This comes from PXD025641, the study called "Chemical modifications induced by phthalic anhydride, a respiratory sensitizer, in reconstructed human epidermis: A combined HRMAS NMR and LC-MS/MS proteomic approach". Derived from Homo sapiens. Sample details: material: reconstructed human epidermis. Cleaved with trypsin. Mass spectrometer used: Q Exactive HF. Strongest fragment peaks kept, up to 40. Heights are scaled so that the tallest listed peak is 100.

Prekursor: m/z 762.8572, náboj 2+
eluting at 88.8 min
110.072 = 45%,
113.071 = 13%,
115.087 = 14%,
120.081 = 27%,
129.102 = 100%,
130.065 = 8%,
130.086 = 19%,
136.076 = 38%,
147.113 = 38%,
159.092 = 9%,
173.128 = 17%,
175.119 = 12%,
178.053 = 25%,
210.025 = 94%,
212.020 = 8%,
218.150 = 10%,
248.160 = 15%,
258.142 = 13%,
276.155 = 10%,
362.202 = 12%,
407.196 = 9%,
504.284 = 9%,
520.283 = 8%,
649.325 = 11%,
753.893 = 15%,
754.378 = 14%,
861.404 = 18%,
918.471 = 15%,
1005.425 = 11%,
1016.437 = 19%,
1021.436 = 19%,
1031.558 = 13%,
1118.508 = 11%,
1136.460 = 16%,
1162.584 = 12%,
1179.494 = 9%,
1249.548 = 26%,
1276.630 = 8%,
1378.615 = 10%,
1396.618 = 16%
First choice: KFLDC(cam)PDELMEK, 99%
Mods: carbamidomethylation on C5
Elemental formula: C66H105N15O22S2
Calculated monoisotopic mass: 1523.7000 Da
Mass error: -0.1 ppm
Explained intensity: 47%
Taxon: Homo sapiens
Precursor neutral mass: 1523.700 Da
Fragment annotation: immonium F = 120.08; y1-H2O = 129.10; y1-NH3 = 130.09; y1 = 147.11; y2-H2O = 258.14; y2 = 276.16; y3 = 407.20; b4 = 504.28; y4 = 520.28; y5 = 649.33; y7 = 861.40; b8 = 1005.43; y8 = 1021.44; b9 = 1118.51; y9 = 1136.46; b10 = 1249.55; b11 = 1378.62; y11 = 1396.62